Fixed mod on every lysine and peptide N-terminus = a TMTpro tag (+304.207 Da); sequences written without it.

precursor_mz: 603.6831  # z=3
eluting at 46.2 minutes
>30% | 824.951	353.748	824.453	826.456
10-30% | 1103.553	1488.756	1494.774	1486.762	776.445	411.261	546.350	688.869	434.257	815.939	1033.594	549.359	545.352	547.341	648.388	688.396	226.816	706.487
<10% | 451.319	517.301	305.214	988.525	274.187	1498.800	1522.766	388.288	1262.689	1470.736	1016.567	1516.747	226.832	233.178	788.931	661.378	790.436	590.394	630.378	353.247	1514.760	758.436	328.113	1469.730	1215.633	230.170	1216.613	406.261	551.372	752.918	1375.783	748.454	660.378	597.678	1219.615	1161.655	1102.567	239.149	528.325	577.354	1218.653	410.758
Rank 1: ELTQPDDVRK
Certainty: high, 99%
Also possible: -
Mods: only the fixed ones
Formula: C66[13C]14H135N17[15N]4O25
Theoretical neutral mass: 1808.0289 Da
Bonds covered: 7 of 9
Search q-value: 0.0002
Order not fixed by the main ion series: P5-D6, V8-R9
Marked peaks: y1 +K at 451.32 | y3 +VR at 706.49 | y3^2+ at 353.75 | y4^2+ +D at 411.26 | y6 +PD at 1033.59 | y6^2+ at 517.30 | y7 +Q at 1161.66 | y8 +T at 1262.69 | y9 +L at 1375.78 | y9^2+ at 688.40 | b1 +E at 434.26 | b2 +L at 547.34 | b3 +T at 648.39 | b4 +Q at 776.45 | b6 +PD at 988.53 | b7 +D at 1103.55 | y2-17 at 590.39 | y6-17 at 1016.57 | b3-18 at 630.38 | b4-18 at 758.44 | a1 at 406.26 | a4 at 748.45 | parent-18^3+ at 597.68 | int PDD at 328.11 | cleaved tag at 305.21

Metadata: The protein sample was treated with trypsin for digestion. Data acquired on Orbitrap Fusion Lumos.